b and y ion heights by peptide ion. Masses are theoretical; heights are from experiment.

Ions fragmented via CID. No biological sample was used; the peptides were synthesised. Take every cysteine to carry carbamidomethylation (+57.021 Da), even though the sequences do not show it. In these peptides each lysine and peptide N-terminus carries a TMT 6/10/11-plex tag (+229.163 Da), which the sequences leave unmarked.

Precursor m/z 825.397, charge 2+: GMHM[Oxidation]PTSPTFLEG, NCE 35
418.232 Th, 1 <b2>
450.717 Th, 2 <b6++>
494.233 Th, 3 <b7++>
555.291 Th, 13 <b3>
593.283 Th, 10 <b9++>
616.784 Th, 1 <y11++>
663.335 Th, 20 <y6>
666.818 Th, 36 <b10++>
682.305 Th, 2 <y12++>
702.326 Th, 32 <b4>
723.360 Th, 58 <b11++>
750.367 Th, 5 <y7>
787.881 Th, 100 <b12++>
799.379 Th, 5 <b5>
900.427 Th, 6 <b6>
948.467 Th, 18 <y9>
987.459 Th, 18 <b7>
1095.503 Th, 4 <y10>
1185.559 Th, 2 <b9>
1332.628 Th, 2 <b10>

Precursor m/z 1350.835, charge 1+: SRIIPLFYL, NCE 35
473.303 Th, 16 <b2>
586.387 Th, 13 <b3>
652.370 Th, 6 <y5>
699.471 Th, 21 <b4>
765.455 Th, 1 <y6>
909.608 Th, 12 <b6>
1034.640 Th, 13 <y8>
1056.677 Th, 25 <b7>
1219.740 Th, 100 <b8>

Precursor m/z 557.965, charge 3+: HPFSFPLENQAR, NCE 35
175.119 Th, 2 <y1>
246.156 Th, 1 <y2>
306.179 Th, 8 <b3++>
349.695 Th, 11 <b4++>
365.696 Th, 1 <y6++>
367.229 Th, 14 <b1>
374.215 Th, 1 <y3>
414.222 Th, 100 <y7++>
423.229 Th, 17 <b5++>
464.282 Th, 4 <b2>
471.755 Th, 7 <b6++>
488.258 Th, 19 <y4>
528.297 Th, 10 <b7++>
531.272 Th, 2 <y9++>
592.819 Th, 4 <b8++>
611.350 Th, 5 <b3>
617.300 Th, 11 <y5>
649.840 Th, 2 <b9++>
653.333 Th, 14 <y11++>
698.382 Th, 7 <b4>
713.869 Th, 3 <b10++>
730.384 Th, 7 <y6>
749.388 Th, 6 <b11++>
827.437 Th, 34 <y7>
845.451 Th, 23 <b5>
974.505 Th, 1 <y8>
1061.537 Th, 4 <y9>

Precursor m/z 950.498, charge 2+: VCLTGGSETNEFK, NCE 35
329.239 Th, 27 <b1>
376.276 Th, 29 <y1>
489.269 Th, 51 <b2>
523.344 Th, 54 <y2>
602.353 Th, 35 <b3>
652.387 Th, 16 <y3>
703.401 Th, 43 <b4>
760.422 Th, 24 <b5>
766.430 Th, 21 <y4>
786.382 Th, 2 <y12++>
817.444 Th, 22 <b6>
867.477 Th, 59 <y5>
904.476 Th, 20 <b7>
996.520 Th, 21 <y6>
1033.519 Th, 44 <b8>
1083.552 Th, 18 <y7>
1134.566 Th, 16 <b9>
1140.573 Th, 46 <y8>
1197.595 Th, 100 <y9>
1248.609 Th, 18 <b10>
1298.643 Th, 84 <y10>
1377.652 Th, 58 <b11>
1411.727 Th, 33 <y11>
1524.720 Th, 31 <b12>
1571.757 Th, 74 <y12>

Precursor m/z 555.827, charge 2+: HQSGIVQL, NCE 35
260.160 Th, 10 <y2>
320.174 Th, 5 <b4++>
359.229 Th, 7 <y3>
367.229 Th, 1 <b1>
376.716 Th, 22 <b5++>
426.250 Th, 29 <b6++>
472.313 Th, 1 <y4>
490.280 Th, 100 <b7++>
495.288 Th, 9 <b2>
529.334 Th, 1 <y5>
582.320 Th, 4 <b3>
616.366 Th, 2 <y6>
639.341 Th, 4 <b4>
752.425 Th, 31 <b5>
851.494 Th, 55 <b6>

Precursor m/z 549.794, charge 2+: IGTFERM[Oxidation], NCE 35
166.053 Th, 3 <y1>
322.154 Th, 22 <y2>
343.254 Th, 23 <b1>
400.276 Th, 7 <b2>
451.197 Th, 4 <y3>
467.271 Th, 100 <b6++>
501.323 Th, 11 <b3>
598.265 Th, 2 <y4>
648.392 Th, 19 <b4>
699.313 Th, 4 <y5>
756.334 Th, 33 <y6>
777.434 Th, 72 <b5>
933.536 Th, 4 <b6>

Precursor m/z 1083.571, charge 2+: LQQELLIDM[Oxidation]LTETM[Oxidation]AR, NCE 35
728.414 Th, 38 <b4>
841.498 Th, 38 <b5>
954.582 Th, 50 <b6>
984.449 Th, 38 <y8>
1067.666 Th, 25 <b7>
1182.693 Th, 100 <b8>

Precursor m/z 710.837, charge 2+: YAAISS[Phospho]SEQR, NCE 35
303.178 Th, 98 <y2>
343.629 Th, 8 <y5++>
387.145 Th, 7 <y6++>
393.234 Th, 28 <b1>
432.220 Th, 14 <y3>
443.687 Th, 10 <y7++>
464.271 Th, 28 <b2>
479.206 Th, 9 <y8++>
514.724 Th, 12 <y9++>
519.252 Th, 87 <y4>
535.308 Th, 52 <b3>
648.392 Th, 100 <b4>
686.250 Th, 64 <y5>
735.424 Th, 24 <b5>
773.283 Th, 23 <y6>
886.367 Th, 20 <y7>
902.422 Th, 1 <b6>
957.404 Th, 13 <y8>
989.454 Th, 11 <b7>
1028.441 Th, 26 <y9>
1118.497 Th, 41 <b8>
1246.555 Th, 34 <b9>

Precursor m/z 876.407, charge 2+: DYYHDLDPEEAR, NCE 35
345.197 Th, 5 <b1>
375.199 Th, 5 <y3>
508.260 Th, 4 <b2>
541.249 Th, 1 <y9++>
576.264 Th, 1 <b7++>
601.294 Th, 99 <y5>
671.324 Th, 6 <b3>
704.312 Th, 12 <y11++>
716.321 Th, 2 <y6>
753.833 Th, 2 <b10++>
789.352 Th, 2 <b11++>
808.383 Th, 6 <b4>
829.405 Th, 15 <y7>
923.410 Th, 25 <b5>
944.432 Th, 3 <y8>
1036.494 Th, 4 <b6>
1081.491 Th, 5 <y9>
1151.521 Th, 100 <b7>
1244.554 Th, 2 <y10>
1377.616 Th, 2 <b9>
1407.618 Th, 4 <y11>
1506.659 Th, 3 <b10>
1577.696 Th, 2 <b11>

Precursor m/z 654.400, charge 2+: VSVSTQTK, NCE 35
329.239 Th, 39 <b1>
376.276 Th, 30 <y1>
397.234 Th, 2 <y5++>
416.271 Th, 27 <b2>
446.769 Th, 3 <y6++>
477.323 Th, 33 <y2>
490.285 Th, 3 <y7++>
515.339 Th, 31 <b3>
602.371 Th, 26 <b4>
605.382 Th, 20 <y3>
703.419 Th, 10 <b5>
706.430 Th, 22 <y4>
793.462 Th, 76 <y5>
831.477 Th, 24 <b6>
892.530 Th, 22 <y6>
932.525 Th, 16 <b7>
979.562 Th, 100 <y7>

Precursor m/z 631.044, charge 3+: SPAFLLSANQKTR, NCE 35
276.167 Th, 3 <y2>
317.202 Th, 39 <b1>
381.245 Th, 4 <y4++>
438.267 Th, 3 <y5++>
473.785 Th, 13 <y6++>
485.292 Th, 27 <b3>
517.301 Th, 14 <y7++>
573.843 Th, 19 <y8++>
632.361 Th, 5 <b4>
633.424 Th, 6 <y3>
703.919 Th, 16 <y10++>
739.438 Th, 8 <y11++>
745.445 Th, 56 <b5>
761.483 Th, 4 <y4>
787.964 Th, 100 <y12++>
808.482 Th, 10 <b11++>
858.529 Th, 63 <b6>
875.526 Th, 14 <y5>
945.561 Th, 8 <b7>
946.563 Th, 11 <y6>
1016.598 Th, 11 <b8>
1033.595 Th, 22 <y7>
1130.641 Th, 3 <b9>
1146.679 Th, 8 <y8>
1259.763 Th, 4 <y9>
1406.832 Th, 1 <y10>

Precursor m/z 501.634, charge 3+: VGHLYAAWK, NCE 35
262.163 Th, 7 <b3++>
281.681 Th, 2 <y2++>
318.705 Th, 29 <b4++>
376.276 Th, 30 <y1>
386.260 Th, 16 <b2>
400.237 Th, 53 <b5++>
434.250 Th, 3 <y5++>
435.755 Th, 100 <b6++>
471.274 Th, 48 <b7++>
490.792 Th, 2 <y6++>
523.319 Th, 21 <b3>
562.355 Th, 52 <y2>
564.314 Th, 15 <b8++>
633.392 Th, 33 <y3>
636.403 Th, 12 <b4>
704.429 Th, 25 <y4>
799.466 Th, 1 <b5>
867.493 Th, 6 <y5>
941.541 Th, 3 <b7>

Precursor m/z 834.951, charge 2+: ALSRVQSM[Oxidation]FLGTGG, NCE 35
633.347 Th, 50 <b9++>
657.424 Th, 50 <b4>
689.889 Th, 100 <b10++>
718.400 Th, 67 <b11++>
756.493 Th, 17 <b5>
768.924 Th, 83 <b12++>
785.350 Th, 17 <y8>
797.435 Th, 50 <b13++>
884.552 Th, 17 <b6>